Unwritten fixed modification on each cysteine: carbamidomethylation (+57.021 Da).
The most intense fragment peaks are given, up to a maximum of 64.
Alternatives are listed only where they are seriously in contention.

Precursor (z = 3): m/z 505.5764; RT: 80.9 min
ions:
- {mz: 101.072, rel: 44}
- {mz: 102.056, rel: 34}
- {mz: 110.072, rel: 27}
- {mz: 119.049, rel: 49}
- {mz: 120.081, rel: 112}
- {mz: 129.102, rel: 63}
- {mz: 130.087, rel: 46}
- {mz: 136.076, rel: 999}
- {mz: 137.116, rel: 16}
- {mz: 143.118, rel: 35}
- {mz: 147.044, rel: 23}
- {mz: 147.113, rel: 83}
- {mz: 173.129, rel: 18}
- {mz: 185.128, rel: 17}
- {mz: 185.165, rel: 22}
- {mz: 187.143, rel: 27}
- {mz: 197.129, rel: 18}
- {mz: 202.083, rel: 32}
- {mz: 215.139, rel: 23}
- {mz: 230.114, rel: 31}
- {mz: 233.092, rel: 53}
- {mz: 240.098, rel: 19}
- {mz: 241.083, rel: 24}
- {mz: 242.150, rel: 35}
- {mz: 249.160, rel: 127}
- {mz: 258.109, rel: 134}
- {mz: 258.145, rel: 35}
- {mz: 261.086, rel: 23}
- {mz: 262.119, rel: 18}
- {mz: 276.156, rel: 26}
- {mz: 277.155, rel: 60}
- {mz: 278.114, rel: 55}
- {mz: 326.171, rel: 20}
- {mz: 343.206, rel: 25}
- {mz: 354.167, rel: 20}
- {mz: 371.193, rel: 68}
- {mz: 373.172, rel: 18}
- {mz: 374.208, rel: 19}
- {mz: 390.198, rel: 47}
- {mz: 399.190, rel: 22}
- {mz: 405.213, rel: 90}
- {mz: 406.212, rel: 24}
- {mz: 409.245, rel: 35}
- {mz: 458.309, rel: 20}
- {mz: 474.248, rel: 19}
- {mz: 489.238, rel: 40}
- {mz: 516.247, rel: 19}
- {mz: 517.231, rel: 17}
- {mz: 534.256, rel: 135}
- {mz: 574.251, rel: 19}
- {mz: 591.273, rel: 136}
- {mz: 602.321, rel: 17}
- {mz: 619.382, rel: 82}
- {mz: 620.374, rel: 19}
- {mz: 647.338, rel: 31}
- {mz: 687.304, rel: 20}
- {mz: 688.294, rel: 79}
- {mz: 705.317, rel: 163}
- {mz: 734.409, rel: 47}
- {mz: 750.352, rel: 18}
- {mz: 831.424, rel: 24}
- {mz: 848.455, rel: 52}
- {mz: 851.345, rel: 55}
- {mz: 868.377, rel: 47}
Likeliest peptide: YLQEIYNSNNQ(deam)K, 0.95
Mods: deamidation on Q11
Elemental formula: C66H99N17O24
Monoisotopic mass: 1513.7049 Da
Backbone bonds with an ion: 9 of 11
Taxon: Homo sapiens
Neutral mass: 1513.707 Da
Peaks accounted for: immonium Q 101.072, immonium E 102.056, y1-H2O 129.102, y1-NH3 130.087, immonium Y 136.076, y1 147.113, internal NS 202.083, internal QE-CO 230.114, internal QE-H2O 240.098, internal LQ 242.150, a2 249.160, internal QE 258.109, y2-H2O 258.145, y2 276.156, b2 277.155, internal LQE 371.193, y3-NH3 373.172, y3 390.198, b3 405.213, b4-H2O 516.247, b4-NH3 517.231, b4 534.256, y5-NH3 574.251, y5 591.273, b5 647.338, y6-H2O 687.304, y6-NH3 688.294, y6 705.317, y7-NH3 851.345, y7 868.377
Probably mixed in: YNDPIYVK, charge 2, m/z 506.26; its peaks: b2 278.114, y3 409.245, y5 619.382, y6 734.409, y7 848.455

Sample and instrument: Source species: Homo sapiens. Recorded for this sample: material: formalin-fixed paraffin-embedded tumor tissue; clinical group: diffuse large B-cell lymphoma; mixed: patient tumor and super-SILAC cell line standard; extract: tryptic peptides, strong anion exchange fractionation. Protein cleavage by trypsin. Which fragmentation method? HCD.